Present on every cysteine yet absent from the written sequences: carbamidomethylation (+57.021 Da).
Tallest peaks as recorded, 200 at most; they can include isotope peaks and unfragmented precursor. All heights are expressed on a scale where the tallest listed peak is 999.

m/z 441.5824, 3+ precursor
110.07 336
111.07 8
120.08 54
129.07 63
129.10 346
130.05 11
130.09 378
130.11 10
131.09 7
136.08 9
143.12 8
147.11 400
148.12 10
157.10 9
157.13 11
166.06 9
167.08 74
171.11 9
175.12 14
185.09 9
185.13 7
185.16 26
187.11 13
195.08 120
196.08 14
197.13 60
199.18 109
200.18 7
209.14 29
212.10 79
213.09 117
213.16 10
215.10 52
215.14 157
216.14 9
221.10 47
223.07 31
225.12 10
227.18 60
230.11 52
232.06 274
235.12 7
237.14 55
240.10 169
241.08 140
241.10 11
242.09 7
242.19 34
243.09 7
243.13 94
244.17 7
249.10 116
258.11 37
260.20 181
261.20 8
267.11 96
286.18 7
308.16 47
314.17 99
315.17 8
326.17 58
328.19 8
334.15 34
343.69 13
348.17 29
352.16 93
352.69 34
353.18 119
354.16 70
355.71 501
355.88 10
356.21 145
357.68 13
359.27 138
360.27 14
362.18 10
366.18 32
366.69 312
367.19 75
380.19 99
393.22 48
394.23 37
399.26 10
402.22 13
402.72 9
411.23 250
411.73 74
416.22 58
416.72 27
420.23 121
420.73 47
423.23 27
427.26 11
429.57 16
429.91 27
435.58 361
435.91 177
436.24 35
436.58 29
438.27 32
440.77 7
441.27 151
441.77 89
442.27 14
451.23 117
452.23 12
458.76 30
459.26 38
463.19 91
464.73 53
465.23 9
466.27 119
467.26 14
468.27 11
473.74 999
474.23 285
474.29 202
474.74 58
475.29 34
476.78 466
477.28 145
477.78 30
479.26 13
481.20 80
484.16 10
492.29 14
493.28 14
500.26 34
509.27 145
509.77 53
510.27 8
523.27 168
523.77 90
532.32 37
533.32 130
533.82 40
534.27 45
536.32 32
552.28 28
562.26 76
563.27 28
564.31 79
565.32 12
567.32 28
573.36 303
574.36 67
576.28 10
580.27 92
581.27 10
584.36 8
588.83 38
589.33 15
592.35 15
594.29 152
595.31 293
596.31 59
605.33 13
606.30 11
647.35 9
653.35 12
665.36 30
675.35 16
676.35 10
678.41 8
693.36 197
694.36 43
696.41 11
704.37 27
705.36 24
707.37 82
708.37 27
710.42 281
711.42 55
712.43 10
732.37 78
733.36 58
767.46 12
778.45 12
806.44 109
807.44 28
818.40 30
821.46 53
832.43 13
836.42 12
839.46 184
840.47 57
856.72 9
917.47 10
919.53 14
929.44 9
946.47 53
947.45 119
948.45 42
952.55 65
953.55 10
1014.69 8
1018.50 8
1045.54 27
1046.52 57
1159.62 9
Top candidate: QEILQ[+0.9840]HVDVIK 99%
Modified residues: deamidation on Q5
Calculated monoisotopic mass: 1321.7242 Da
Mass error: +0.9 ppm
Intensity explained: 74%
Protein match: Alpha-N-acetylneuraminate alpha-2,8-sialyltransferase ST8SIA3 (ST8SIA3, O43173)
Location: 102-112
Species: Homo sapiens
Stretches of unproven order: Q1-E2
Fragment annotation: H immonium 110.07 | H immonium 13C 111.07 | y1-H2O 129.10 | y1-NH3 130.09 | y1-H2O 13C 130.11 | y1-NH3 13C 131.09 | y1 147.11 | y1 13C 148.12 | int. VI-CO 185.16 | int. VD-CO 187.11 | int. IL-CO 199.18 | int. IL-CO 13C 200.18 | int. HV-CO 209.14 | int. VI 213.16 | int. VD 215.10 | int. EI-CO 215.14 | int. EI-CO 13C 216.14 | int. EI-H2O 225.12 | int. IL 227.18 | a2 230.11 | int. HV 237.14 | b2-H2O 240.10 | b2-NH3 241.08 | b2-H2O 13C 241.10 | b2-NH3 13C 242.09 | y2-H2O 242.19 | int. EI 243.13 | b2 258.11 | y2 260.20 | y2 13C 261.20 | int. Q[+0.9840]H 267.11 | int. VDV 314.17 | int. VDV 13C 315.17 | int. DVI 328.19 | int. HVD 352.16 | b3-H2O 353.18 | b3-NH3 354.16 | y6^2 355.71 | y9^3 355.88 | y6^2 13C 356.21 | y3 359.27 | y3 13C 360.27 | int. Q[+0.9840]HV 366.18 | b6-H2O^2 366.69 | b6-H2O^2 13C 367.19 | int. LQ[+0.9840]H 380.19 | y7-H2O^2 411.23 | y7-H2O^2 13C 411.73 | b7-H2O^2 416.22 | b7-H2O^2 13C 416.72 | y7^2 420.23 | y7^2 13C 420.73 | int. VDVI 427.26 | precursor-H2O^3 435.58 | precursor-H2O^3 13C 435.91 | precursor-H2O^3 13C2 436.24 | precursor-H2O^3 13C3 436.58 | int. HVDV 451.23 | int. HVDV 13C 452.23 | b4-H2O 466.27 | y8-NH3^2 468.27 | b8-H2O^2 473.74 | b8-H2O^2 13C 474.23 | y4 474.29 | b8-H2O^2 13C2 474.74 | y4 13C 475.29 | y8^2 476.78 | y8^2 13C 477.28 | y8^2 13C2 477.78 | int. LQ[+0.9840]HV 479.26 | int. Q[+0.9840]HVD 481.20 | b9-H2O^2 523.27 | b9-H2O^2 13C 523.77 | y9^2 533.32 | y9^2 13C 533.82 | y5 573.36 | y5 13C 574.36 | y10-H2O^2 588.83 | y10-H2O^2 13C 589.33 | b5-H2O 595.31 | b5-H2O 13C 596.31 | y6 710.42 | y6 13C 711.42 | y6 13C2 712.43 | b6-H2O 732.37 | b6-NH3 733.36 | y7-H2O 821.46 | b7-NH3 832.43 | y7 839.46 | y7 13C 840.47 | b8-H2O 946.47 | b8-NH3 947.45 | b8-NH3 13C 948.45 | y8 952.55 | y8 13C 953.55 | b9-H2O 1045.54 | b9-NH3 1046.52

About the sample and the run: The sample derives from Homo sapiens. Digestion: trypsin. MS2 fragmentation method: HCD.